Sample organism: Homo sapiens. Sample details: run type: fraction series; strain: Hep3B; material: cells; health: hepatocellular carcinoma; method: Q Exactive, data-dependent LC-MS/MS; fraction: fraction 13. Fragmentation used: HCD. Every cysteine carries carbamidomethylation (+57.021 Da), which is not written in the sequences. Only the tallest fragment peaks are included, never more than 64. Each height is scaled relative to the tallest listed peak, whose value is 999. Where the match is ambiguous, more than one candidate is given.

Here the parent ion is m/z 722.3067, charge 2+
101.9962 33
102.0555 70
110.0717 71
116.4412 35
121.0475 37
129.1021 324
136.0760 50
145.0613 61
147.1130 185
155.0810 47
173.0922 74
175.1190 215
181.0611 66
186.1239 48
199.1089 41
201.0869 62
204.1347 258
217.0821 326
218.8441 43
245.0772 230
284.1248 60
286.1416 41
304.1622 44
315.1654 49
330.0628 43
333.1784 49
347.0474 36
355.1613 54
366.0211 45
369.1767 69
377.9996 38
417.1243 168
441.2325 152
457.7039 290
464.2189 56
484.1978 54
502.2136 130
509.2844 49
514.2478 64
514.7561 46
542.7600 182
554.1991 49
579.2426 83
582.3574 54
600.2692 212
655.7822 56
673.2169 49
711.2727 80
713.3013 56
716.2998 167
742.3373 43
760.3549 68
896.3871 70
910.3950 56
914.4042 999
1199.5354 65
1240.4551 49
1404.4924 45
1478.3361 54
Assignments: [(147.1130, "y1"), (204.1347, "y2"), (333.1784, "y3"), (464.2189, "y4"), (579.2426, "y5"), (716.2998, "y6"), (914.4042, "y8"), (457.7039, "y8^2"), (514.2478, "y9^2"), (542.7600, "y10^2"), (1199.5354, "y11"), (600.2692, "y11^2"), (245.0772, "b2"), (417.1243, "b4"), (129.1021, "y1-H2O"), (186.1239, "y2-H2O"), (315.1654, "y3-H2O"), (896.3871, "y8-H2O"), (655.7822, "y12-H2O^2"), (711.2727, "b7-NH3"), (217.0821, "a2"), (713.3013, "precursor-H2O^2"), (199.1089, "int PT"), (286.1416, "int N[Deamidated]GL"), (102.0555, "imm E"), (110.0717, "imm H")]
Peptide call: DEN[Deamidated]GLPTHDMEGK (confidence 99%)
PTMs: deamidation on N3 | Source protein: Cysteine--tRNA ligase, cytoplasmic (CARS1, P49589)